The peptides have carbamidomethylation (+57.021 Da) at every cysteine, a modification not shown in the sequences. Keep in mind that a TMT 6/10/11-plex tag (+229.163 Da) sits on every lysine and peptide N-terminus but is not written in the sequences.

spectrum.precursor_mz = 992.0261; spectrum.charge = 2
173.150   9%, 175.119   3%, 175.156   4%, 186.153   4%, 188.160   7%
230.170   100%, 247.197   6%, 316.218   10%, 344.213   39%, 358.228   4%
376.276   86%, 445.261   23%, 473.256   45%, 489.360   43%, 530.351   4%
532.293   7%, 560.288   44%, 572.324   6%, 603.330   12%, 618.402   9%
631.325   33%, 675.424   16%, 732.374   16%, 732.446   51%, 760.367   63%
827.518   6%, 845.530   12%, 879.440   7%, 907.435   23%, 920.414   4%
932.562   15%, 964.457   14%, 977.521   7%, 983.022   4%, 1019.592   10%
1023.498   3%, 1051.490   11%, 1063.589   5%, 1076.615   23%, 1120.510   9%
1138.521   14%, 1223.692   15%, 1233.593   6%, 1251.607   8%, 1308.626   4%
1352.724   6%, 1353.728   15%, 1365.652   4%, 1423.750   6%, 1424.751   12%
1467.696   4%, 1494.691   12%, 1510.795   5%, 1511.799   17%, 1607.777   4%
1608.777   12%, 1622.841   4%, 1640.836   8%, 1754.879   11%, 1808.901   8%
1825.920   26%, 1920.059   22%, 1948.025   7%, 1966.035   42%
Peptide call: NESAEFGSSIGGEIK 99%
Mods: only the fixed ones
Molecular formula: C80[13C]8H141N19[15N]2O30
Calculated mass: 1982.0362 Da
Explained intensity: 76%
Backbone bonds with an ion: 14 of 14
Neutral mass: 1982.038 Da
Residues the ladder does not order: none
Annotation: intact tag (230.170), a1 (316.218), b1 (344.213), y1 (376.276), a2 (445.261), b2 (473.256), y2 (489.360), a3 (532.293), b3 (560.288), a4 (603.330), y3 (618.402), b4 (631.325), y4 (675.424), a5 (732.374), y5 (732.446), b5 (760.367), y6-H2O (827.518), y6 (845.530), a6 (879.440), b6 (907.435), y7 (932.562), b7 (964.457), precursor-H2O²⁺ (983.022), y8 (1019.592), a8 (1023.498), b8 (1051.490), y9 (1076.615), b9-H2O (1120.510), b9 (1138.521), y10 (1223.692), b10-H2O (1233.593), b10 (1251.607), b11 (1308.626), y11 (1352.724), b12 (1365.652), b13 (1494.691), y13 (1510.795), b14 (1607.777)

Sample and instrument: This one is from Staphylococcus aureus. Recorded for this sample: tmt mix: ticagrelor doses and temperatures (2D thermal proteome profiling). Proteolytic enzyme: trypsin. Spectrometer: Q Exactive.